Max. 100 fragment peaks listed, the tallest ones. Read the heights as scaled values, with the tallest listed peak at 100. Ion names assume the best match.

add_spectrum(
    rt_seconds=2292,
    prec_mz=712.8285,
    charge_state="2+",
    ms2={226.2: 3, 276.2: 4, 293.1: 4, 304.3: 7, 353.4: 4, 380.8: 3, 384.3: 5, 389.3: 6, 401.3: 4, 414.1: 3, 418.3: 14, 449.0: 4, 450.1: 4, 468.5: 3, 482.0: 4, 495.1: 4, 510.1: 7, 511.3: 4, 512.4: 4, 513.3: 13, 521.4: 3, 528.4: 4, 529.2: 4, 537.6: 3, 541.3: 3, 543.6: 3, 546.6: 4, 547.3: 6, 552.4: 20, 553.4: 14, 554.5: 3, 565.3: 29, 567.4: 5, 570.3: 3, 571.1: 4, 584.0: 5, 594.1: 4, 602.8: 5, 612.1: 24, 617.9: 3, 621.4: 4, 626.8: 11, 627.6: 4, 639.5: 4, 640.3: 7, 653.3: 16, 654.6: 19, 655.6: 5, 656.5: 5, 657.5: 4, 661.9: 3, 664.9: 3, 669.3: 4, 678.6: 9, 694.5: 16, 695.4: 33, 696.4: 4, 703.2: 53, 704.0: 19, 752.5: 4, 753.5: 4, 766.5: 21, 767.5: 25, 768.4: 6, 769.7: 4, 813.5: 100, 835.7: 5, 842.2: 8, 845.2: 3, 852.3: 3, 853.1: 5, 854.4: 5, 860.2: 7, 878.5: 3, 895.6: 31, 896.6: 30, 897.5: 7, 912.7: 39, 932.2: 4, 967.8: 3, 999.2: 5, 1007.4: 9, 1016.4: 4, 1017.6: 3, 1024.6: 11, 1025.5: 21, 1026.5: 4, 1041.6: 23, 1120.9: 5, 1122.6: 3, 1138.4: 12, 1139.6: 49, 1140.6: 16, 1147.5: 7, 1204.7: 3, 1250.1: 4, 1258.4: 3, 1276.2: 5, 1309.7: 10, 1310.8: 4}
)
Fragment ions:
y2: 304.3
y3: 418.3
y4: 565.3
y6: 813.5
y7: 912.7
y8: 1041.6
b3: 384.3
b4: 513.3
b8: 1007.4
y3-NH3: 401.3
y4-H2O: 547.3
y5-H2O: 694.5
y8-NH3: 1024.6
y5-NH3 or b6-H2O: 695.4
Rank 1: YGYEVTFFNER
Estimated confidence: confident
Not ruled out: none in contention
Modified residues: none
Theoretical neutral mass: 1423.6408 Da
Matched intensity: 31%
Source protein: D-lactate dehydrogenase (ldhA, A0A136WBX3)
Residues: 23-33
Organism: Anaerotignum neopropionicum
Measured neutral mass: 1423.642 Da
Order not shown by the fragments: Y1-Y3, T6-F7, E10-R11

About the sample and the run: The study's record names Acetobacterium wieringae and Anaerotignum neopropionicum DSM 3847. The study asks how a synthetic co-culture of the carboxydotrophic acetogen Acetobacterium wieringae strain JM and the propionigenic Anaerotignum neopropionicum converts carbon monoxide into propionate. Co-cultures grown on CO with acetate were sampled for proteomics at the acetogenic phase (day 4) and at later propionigenic phases (days 11 and 15); gel lanes were cut into slices and measured separately. Peptides were produced with trypsin as the protease. Fragmentation: CID; instrument: LTQ Orbitrap. Expect fragment mass errors of up to 0.5 m/z.